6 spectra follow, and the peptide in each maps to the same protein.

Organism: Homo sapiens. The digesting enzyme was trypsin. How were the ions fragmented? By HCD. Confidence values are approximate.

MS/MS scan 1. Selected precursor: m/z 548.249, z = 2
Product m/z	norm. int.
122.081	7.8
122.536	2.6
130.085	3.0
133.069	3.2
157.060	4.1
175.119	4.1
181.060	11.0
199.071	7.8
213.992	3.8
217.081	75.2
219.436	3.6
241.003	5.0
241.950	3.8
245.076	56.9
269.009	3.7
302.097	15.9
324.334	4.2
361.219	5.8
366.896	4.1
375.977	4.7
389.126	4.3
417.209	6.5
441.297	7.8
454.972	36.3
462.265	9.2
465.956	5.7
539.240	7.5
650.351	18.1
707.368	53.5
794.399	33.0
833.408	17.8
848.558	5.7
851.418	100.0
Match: DEGSGTSTSVR
ID confidence: high
Annotated peaks:
y1	175.119
y3	361.219
y4	462.265
y6	650.351
y7	707.368
y8	794.399
y9	851.418
b2	245.076
b3	302.097
b4	389.126
y9-H2O	833.408
y9-H2O^2+	417.209
a2	217.081
prec-H2O^2+	539.240

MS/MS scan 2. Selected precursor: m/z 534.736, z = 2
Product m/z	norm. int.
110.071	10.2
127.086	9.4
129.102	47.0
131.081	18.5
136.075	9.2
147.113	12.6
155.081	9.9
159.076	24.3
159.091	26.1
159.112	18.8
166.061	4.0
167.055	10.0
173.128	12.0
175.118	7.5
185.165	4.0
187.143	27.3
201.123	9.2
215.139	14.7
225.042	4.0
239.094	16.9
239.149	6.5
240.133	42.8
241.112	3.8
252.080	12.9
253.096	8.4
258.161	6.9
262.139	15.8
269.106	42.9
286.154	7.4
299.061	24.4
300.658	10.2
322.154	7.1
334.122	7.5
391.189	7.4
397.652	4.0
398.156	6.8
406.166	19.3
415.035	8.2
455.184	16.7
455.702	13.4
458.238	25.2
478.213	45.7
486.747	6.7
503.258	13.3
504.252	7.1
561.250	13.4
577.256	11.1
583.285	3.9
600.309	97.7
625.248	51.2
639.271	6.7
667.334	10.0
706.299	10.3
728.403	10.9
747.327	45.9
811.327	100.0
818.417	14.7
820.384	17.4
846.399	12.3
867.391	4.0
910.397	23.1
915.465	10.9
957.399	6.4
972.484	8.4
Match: ASVWM[+15.9949]SEDK
ID confidence: high
Annotated peaks:
y1	147.113
y2	262.139
y4	478.213
y5	625.248
y6	811.327
y6^2+	406.166
y7	910.397
y7^2+	455.702
b2	159.076
y1-H2O	129.102
y5-CH4SO	561.250
y6-CH4SO	747.327
y6-NH3^2+	397.652
y7-CH4SO	846.399
b3-H2O	240.133
a2	131.081
imm. W	159.091

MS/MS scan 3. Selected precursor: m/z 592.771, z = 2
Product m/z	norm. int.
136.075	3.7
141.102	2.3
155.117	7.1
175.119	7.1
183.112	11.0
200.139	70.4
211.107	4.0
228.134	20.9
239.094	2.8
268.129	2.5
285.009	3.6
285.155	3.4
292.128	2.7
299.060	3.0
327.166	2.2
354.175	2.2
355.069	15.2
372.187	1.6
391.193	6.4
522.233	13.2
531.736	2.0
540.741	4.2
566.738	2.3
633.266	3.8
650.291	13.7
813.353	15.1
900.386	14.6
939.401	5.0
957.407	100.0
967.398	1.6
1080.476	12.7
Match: NLGSYQMSER
ID confidence: high
Annotated peaks:
y1	175.119
y3	391.193
y4	522.233
y5	650.291
y6	813.353
y7	900.386
y8	957.407
b2	228.134
b3	285.155
b4	372.187
y5-NH3	633.266
y8-H2O	939.401
b2-NH3	211.107
b3-NH3	268.129
b4-H2O	354.175
a2	200.139
internal YQ	292.128
imm. Y	136.075

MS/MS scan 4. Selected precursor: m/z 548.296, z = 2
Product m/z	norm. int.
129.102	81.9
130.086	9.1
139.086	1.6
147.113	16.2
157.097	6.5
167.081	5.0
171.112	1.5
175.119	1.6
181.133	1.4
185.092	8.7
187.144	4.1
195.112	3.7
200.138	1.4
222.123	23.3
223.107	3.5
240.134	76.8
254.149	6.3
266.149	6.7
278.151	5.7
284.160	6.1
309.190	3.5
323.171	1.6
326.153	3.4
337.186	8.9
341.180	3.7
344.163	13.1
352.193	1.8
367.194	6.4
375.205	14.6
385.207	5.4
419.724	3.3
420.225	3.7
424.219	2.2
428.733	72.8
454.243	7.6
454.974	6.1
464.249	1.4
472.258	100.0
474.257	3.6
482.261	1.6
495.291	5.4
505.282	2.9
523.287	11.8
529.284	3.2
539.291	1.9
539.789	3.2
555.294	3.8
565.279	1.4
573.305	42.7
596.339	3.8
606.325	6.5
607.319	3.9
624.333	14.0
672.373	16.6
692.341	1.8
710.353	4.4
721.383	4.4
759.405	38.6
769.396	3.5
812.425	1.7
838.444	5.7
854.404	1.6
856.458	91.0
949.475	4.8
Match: [-17.0265]-QKPSVTPPMK
ID confidence: high
Annotated peaks:
y1	147.113
y2	278.151
y3	375.205
y4	472.258
y5	573.305
y6	672.373
y7	759.405
y8	856.458
y8^2+	428.733
b2	240.134
b3	337.186
b4	424.219
b5	523.287
b6	624.333
b7	721.383
b9	949.475
y1-H2O	129.102
y1-NH3	130.086
y5-H2O	555.294
y8-H2O	838.444
y8-H2O^2+	419.724
b2-H2O	222.123
b2-NH3	223.107
b6-H2O	606.325
b7-H2O^2+	352.193
a3	309.190
a5	495.291
a6	596.339
prec-H2O^2+	539.291
internal PS-CO	157.097
internal PS-H2O	167.081
internal PS	185.092
internal PP	195.112
internal PSV-H2O	266.149
internal PSV	284.160
internal PPM	326.153
internal PSVT	385.207
internal PSVTP	482.261

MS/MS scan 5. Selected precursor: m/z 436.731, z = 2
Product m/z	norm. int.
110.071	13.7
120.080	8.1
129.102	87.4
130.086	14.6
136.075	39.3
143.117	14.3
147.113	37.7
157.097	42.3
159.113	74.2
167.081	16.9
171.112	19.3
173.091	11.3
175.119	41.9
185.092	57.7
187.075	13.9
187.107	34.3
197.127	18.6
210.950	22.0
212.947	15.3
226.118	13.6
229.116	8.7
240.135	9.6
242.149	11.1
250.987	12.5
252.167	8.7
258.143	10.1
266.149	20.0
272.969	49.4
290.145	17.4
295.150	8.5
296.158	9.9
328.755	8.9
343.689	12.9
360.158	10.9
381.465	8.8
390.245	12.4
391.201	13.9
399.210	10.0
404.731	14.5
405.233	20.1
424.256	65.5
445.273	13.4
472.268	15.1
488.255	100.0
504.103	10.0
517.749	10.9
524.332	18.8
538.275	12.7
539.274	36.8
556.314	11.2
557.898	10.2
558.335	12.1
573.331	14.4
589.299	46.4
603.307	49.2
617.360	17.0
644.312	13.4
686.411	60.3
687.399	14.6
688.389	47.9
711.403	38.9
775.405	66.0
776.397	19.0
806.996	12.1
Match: PSVTPPM[+15.9949]K
ID confidence: high
Annotated peaks:
y1	147.113
y3	391.201
y4	488.255
y5	589.299
y5^2+	295.150
y7	775.405
b2	185.092
y1-H2O	129.102
y1-NH3	130.086
y4-CH4SO	424.256
y7-CH4SO	711.403
b2-H2O	167.081
b3-H2O	266.149
a2	157.097
prec-CH4SO^2+	404.731
internal TPP	296.158

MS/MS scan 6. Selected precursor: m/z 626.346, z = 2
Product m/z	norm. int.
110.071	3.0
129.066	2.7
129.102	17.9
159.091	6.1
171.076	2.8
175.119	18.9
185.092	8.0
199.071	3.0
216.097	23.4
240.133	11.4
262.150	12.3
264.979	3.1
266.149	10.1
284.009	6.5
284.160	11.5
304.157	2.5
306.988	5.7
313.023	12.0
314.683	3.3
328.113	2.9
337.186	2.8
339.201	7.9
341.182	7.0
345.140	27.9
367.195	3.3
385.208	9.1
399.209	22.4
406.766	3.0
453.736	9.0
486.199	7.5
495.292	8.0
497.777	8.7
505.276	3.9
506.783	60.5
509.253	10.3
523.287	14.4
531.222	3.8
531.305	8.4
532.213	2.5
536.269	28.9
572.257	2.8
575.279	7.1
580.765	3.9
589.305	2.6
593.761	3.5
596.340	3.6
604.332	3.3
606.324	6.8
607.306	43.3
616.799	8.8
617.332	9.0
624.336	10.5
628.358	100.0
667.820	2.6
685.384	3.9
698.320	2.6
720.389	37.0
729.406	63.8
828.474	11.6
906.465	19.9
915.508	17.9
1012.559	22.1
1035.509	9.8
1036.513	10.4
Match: [-17.0265]-QKPSVTPPMKR
ID confidence: high
Annotated peaks:
y1	175.119
y4	531.305
y5	628.358
y5^2+	314.683
y6	729.406
y7	828.474
y8	915.508
y9	1012.559
y9^2+	506.783
b2	240.133
b3	337.186
b5	523.287
b5^2+	262.150
b6	624.336
y9-H2O^2+	497.777
b5-H2O	505.276
b6-H2O	606.324
b6-NH3	607.306
b6-NH3^2+	304.157
a5	495.292
a6	596.340
internal PS	185.092
internal PSV-H2O	266.149
internal PSV	284.160
internal PSVT	385.208
Probably co-isolated: TNEWLAHHSR/2 at m/z 625.80, with b2 216.097, b3 345.140, y3 399.209, b4 531.222, y4 536.269, y6 720.389, y7 906.465, y8 1035.509

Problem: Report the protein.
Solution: Serine-rich single-pass membrane protein 1 (SSMEM1, Q8WWF3).

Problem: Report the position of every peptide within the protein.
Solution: ASVWMSEDK (58-66), DEGSGTSTSVR (68-78), NLGSYQMSER (187-196), QKPSVTPPMK (216-225), QKPSVTPPMKR (216-226), PSVTPPMK (218-225).

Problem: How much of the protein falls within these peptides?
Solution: 41 of 244 residues covered (17%).